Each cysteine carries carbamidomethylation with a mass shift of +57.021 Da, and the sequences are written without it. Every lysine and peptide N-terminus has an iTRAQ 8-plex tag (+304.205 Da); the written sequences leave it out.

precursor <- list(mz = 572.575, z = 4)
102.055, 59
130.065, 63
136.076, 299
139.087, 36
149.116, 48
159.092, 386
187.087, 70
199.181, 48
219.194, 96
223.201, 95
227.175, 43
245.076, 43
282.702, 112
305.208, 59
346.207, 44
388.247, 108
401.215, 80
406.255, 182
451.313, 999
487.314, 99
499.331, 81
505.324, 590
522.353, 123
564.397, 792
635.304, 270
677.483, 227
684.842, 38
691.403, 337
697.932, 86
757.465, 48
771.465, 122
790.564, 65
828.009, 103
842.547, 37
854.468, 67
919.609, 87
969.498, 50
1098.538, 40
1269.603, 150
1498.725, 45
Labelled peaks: 102.055 = imm. E; 136.076 = imm. Y; 159.092 = imm. W; 199.181 = internal-LL-28; 227.175 = internal-LL; 245.076 = internal-DE; 282.702 = y2^2; 305.208 = cleaved tag; 406.255 = b1; 451.313 = y1; 487.314 = b2-18; 505.324 = b2; 564.397 = y2; 677.483 = y3; 691.403 = b3; 790.564 = y4; 854.468 = b4; 919.609 = y5; 969.498 = b5; 1098.538 = b6; 1269.603 = b8
Likeliest peptide: TVWYDENGVELLLK
Confidence: 0.99
Modifications: only the fixed ones
Formula: C92[13C]14H167N23[15N]2O30
Calculated monoisotopic mass: 2286.2721 Da
Intensity explained: 75%
Backbone bonds with an ion: 12 of 13
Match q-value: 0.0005
Protein match: Pyridine nucleotide-disulfide oxidoreductase domain-containing protein 1 (PTTT1_LOCUS9729, A0A8J9TG59)
Position in protein: 77-90
Neutral mass: 2286.271 Da

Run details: Species sampled: Phaeodactylum tricornutum. Conditions of this sample: material: cells. The protease used was trypsin. Mass spectrometer: LTQ Orbitrap Velos.